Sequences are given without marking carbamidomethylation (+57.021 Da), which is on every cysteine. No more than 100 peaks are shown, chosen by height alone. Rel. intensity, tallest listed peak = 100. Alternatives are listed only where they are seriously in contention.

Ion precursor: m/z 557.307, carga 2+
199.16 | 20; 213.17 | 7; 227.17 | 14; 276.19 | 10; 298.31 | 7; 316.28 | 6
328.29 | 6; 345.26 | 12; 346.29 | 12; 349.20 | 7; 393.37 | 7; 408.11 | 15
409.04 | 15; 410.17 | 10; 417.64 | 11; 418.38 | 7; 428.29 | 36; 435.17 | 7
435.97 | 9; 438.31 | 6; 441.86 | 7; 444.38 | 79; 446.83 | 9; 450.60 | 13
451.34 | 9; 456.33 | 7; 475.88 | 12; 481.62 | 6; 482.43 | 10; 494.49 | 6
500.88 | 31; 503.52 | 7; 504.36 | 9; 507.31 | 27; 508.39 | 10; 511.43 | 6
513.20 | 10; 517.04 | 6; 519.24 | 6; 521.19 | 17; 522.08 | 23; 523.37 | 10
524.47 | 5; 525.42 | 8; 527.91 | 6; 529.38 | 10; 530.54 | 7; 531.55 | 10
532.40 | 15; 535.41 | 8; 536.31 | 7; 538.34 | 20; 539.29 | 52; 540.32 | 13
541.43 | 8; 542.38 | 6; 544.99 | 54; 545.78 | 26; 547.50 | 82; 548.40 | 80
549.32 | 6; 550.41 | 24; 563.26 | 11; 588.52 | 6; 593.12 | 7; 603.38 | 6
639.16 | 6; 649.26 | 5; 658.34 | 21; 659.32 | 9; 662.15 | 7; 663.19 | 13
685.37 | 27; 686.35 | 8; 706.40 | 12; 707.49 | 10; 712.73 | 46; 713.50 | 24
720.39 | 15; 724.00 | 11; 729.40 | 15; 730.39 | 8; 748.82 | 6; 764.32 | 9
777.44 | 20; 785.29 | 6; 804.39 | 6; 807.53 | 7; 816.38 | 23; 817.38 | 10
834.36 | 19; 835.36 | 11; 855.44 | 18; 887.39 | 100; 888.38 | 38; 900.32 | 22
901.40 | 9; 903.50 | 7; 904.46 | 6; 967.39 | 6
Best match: IIASAHITCK (secure)
Modified residues: only the fixed ones | Theoretical neutral mass: 1112.6012 Da | Matched intensity: 28% | Bonds covered: 9 of 9 | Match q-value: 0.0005 | Stretches of unproven order: none
Fragment matches:
199.16 a2
227.17 b2
298.31 b3
408.11 y3
438.31 b5-18
444.38 y8(2+)
456.33 b5
500.88 y9(2+)
521.19 y4
658.34 y5
659.32 y5 isotope
706.40 b7
729.40 y6
730.39 y6 isotope
807.53 b8
816.38 y7
817.38 y7 isotope
887.39 y8
888.38 y8 isotope
967.39 b9

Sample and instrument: The biological material was derived from Magallana gigas. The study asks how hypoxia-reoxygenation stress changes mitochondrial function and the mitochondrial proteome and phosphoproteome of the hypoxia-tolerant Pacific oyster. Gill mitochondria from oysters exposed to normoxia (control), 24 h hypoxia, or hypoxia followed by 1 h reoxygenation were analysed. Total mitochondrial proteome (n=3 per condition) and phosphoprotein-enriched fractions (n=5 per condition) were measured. Sample details: material: gill mitochondria; extract: phosphoprotein-enriched mitochondrial proteins. Protease used: trypsin. The fragment scans are low resolution (about ±0.5 m/z).